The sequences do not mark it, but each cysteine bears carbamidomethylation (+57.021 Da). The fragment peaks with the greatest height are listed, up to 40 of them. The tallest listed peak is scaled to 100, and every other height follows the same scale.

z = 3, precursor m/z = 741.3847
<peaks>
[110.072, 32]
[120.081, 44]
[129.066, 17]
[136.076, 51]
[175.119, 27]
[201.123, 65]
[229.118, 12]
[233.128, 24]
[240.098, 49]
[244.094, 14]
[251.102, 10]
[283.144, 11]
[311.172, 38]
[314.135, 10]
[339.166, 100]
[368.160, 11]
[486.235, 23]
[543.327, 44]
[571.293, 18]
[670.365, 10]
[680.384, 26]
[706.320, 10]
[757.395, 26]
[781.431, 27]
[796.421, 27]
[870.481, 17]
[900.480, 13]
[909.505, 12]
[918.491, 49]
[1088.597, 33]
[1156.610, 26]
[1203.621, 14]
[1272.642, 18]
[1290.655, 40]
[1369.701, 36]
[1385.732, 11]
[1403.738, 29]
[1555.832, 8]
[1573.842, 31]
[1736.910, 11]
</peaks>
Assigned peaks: 339.17 [b3]; 201.12 [internal-IS]; 136.08 [Imm-Y]; 918.49 [y8]; 240.10 [b2]; 543.33 [y5]; 120.08 [Imm-F]; 1290.66 [y12]; 311.17 [a3]; 1088.60 [y10]; 110.07 [Imm-H]; 1573.84 [y15]; 1403.74 [y13]; 781.43 [y7]; 175.12 [y1]; 680.38 [y6]; 486.24 [b4]; 1272.64 [y12-H2O]; 1203.62 [y11]; 900.48 [y8-H2O]; 1385.73 [y13-H2O]; 368.16 [internal-FYG]; 1736.91 [y16]; 706.32 [b6]; 1555.83 [y15-H2O]
Top candidate: [-17.0265]-QQVFYGIISDGIHTHPSALR
Assignment confidence: 0.99
Bond coverage: 14 of 19 | Precursor neutral mass: 2221.132 Da | Residues whose order the peaks leave open: Q1-Q2, G11-I12, P16-L19

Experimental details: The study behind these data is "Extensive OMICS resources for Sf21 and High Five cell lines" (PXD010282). Species in the dataset: Spodoptera frugiperda and Trichoplusia ni. Sample conditions: strain: Sf21; material: cells; extract: tryptic peptides, high pH reversed-phase prefractionated; method: MaxQuant Andromeda peak list, HCD FTMS. For digestion, trypsin was used. Note that fragments of known charge are reported as if singly charged.